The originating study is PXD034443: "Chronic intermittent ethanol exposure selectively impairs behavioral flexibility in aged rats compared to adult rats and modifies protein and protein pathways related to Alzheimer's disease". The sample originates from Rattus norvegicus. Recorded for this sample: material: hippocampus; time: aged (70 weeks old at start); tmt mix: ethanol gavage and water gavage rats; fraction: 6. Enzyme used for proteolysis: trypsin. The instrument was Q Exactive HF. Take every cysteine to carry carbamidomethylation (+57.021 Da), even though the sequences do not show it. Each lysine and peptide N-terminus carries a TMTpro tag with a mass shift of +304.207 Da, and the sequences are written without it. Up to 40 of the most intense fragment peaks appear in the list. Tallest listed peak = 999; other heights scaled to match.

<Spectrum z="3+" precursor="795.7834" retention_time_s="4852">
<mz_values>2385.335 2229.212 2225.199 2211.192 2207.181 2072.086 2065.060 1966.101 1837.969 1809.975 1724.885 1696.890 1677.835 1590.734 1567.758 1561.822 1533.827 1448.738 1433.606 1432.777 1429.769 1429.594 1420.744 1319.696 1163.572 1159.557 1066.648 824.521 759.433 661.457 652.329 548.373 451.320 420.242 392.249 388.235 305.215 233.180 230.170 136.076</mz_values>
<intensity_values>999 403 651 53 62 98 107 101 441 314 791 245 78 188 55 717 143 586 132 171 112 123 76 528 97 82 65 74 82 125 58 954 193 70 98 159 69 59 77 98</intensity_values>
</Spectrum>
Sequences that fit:
* DSLRPSMIDELYLPK (0.99)
Modified residues: only the fixed ones
Monoisotopic mass: 2384.3271 Da
Explained intensity: 71%
Order not shown by the fragments: S2-D9
Peaks accounted for: 136.076: imm Y, 305.215: whole tag, 392.249: a_1, 420.242: b_1, 451.320: y_1, 548.373: y_2, 661.457: y_3, 759.433: b_4-NH3, 824.521: y_4, 1066.648: y_6, 1319.696: b_9, 1420.744: a_10, 1448.738: b_10, 1533.827: a_11, 1561.822: b_11, 1696.890: a_12, 1724.885: b_12, 1809.975: a_13, 1837.969: b_13, 1966.101: y_14, 2385.335: p